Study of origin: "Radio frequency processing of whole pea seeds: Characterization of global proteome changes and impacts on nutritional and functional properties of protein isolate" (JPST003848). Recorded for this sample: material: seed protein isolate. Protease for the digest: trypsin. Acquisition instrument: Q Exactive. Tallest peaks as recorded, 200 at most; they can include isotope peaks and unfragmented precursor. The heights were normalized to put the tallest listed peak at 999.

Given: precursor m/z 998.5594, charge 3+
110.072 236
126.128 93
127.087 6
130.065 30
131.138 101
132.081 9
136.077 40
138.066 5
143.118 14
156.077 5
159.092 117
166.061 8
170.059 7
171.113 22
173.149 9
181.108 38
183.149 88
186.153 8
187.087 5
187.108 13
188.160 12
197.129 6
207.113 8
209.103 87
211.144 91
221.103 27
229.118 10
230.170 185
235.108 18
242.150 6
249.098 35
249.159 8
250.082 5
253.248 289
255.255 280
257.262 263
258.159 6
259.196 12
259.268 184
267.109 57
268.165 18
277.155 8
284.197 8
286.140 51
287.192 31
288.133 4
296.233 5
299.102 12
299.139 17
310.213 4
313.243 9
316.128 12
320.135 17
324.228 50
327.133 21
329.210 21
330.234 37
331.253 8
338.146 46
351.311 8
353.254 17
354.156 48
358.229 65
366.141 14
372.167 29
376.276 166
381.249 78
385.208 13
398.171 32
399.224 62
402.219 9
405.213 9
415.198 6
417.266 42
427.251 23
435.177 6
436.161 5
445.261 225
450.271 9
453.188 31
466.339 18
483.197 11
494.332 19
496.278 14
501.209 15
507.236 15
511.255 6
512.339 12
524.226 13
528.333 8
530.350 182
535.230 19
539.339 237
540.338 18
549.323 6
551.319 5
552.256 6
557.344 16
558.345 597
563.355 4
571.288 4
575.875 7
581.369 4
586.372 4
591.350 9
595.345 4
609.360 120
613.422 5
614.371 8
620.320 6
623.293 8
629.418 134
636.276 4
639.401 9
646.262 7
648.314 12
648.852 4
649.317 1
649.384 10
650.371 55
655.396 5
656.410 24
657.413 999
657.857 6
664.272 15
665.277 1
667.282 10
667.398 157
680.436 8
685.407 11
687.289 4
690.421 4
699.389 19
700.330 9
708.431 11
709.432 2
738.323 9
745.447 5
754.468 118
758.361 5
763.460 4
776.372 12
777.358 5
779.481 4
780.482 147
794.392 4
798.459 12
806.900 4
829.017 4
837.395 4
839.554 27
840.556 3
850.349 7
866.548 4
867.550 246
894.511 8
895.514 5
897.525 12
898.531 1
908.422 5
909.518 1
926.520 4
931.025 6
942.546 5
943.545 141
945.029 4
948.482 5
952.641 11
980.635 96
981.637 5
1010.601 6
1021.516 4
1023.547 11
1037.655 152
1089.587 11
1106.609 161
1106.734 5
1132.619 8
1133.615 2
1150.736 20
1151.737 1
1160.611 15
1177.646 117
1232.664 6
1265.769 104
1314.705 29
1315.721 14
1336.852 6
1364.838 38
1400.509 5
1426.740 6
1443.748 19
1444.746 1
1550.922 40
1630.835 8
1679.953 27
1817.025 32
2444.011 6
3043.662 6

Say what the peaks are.
110.072 imm(H) | 126.128 reporter ion | 131.138 reporter ion | 136.077 imm(Y) | 143.118 internal LG-CO | 159.092 imm(W) | 171.113 internal LG | 181.108 internal HA-CO | 183.149 internal PL-CO | 197.129 internal VP | 207.113 internal AY-CO | 209.103 internal HA | 211.144 internal PL | 229.118 internal ID | 230.170 whole tag | 235.108 internal AY | 242.150 internal LQ | 249.098 internal EH-H2O | 249.159 internal YL-CO | 259.196 a1 | 267.109 internal EH | 277.155 internal YL | 284.197 internal LLG | 286.140 internal GID | 287.192 b1 | 288.133 internal WE-CO | 299.139 internal YY-CO | 310.213 internal LVP | 316.128 internal WE | 320.135 internal EHA-H2O | 324.228 internal PLL | 327.133 internal YY | 330.234 a2 | 338.146 internal EHA | 358.229 b2 | 372.167 internal HAY | 376.276 y1 | 381.249 internal PLLG | 385.208 internal GIDV | 398.171 internal AYY | 399.224 internal LGID | 405.213 internal YLQ | 415.198 internal VWE | 417.266 a3 | 427.251 b3-H2O | 435.177 internal WEH-H2O | 445.261 b3 | 453.188 internal WEH | 494.332 internal PLLGI | 501.209 internal EHAY | 511.255 internal AYYL | 524.226 internal WEHA | 530.350 a4 | 535.230 internal HAYY | 539.339 y2 | 540.338 y2 iso1 | 552.256 internal VWEH | 558.345 b4 | 609.360 internal PLLGID | 629.418 a5 | 639.401 b5-H2O | 649.384 y3-H2O | 650.371 y3-NH3 | 657.413 b5 | 657.857 y8²⁺ | 667.398 y3 | 754.468 b6 | 763.460 y4-NH3 | 780.482 y4 | 806.900 y10-NH3²⁺ | 839.554 a7 | 840.556 a7 iso1 | 867.550 b7 | 926.520 y5-NH3 | 943.545 y5 | 952.641 a8 | 980.635 b8 | 981.637 b8 iso1 | 1037.655 b9 | 1089.587 y6-NH3 | 1106.609 y6 | 1150.736 b10 | 1151.737 b10 iso1 | 1160.611 y7-NH3 | 1177.646 y7 | 1265.769 b11 | 1314.705 y8 | 1364.838 b12 | 1443.748 y9 | 1444.746 y9 iso1 | 1550.922 b13 | 1679.953 b14 | 1817.025 b15

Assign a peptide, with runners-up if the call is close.
[TMT6plex]-GASLVPLLGIDVWEHAYYLQYK[TMT6plex]
ID confidence: 99%

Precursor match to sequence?
Error +3.2 ppm vs. calculated m/z 998.5562.

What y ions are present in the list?
y1, y2, y3, y4, y5, y6, y7, y8 and y9.

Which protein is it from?
Superoxide dismutase [Mn], mitochondrial (SODA, P27084, Pisum sativum), residues 184 to 205; the same sequence is also encoded elsewhere (other genes: 1).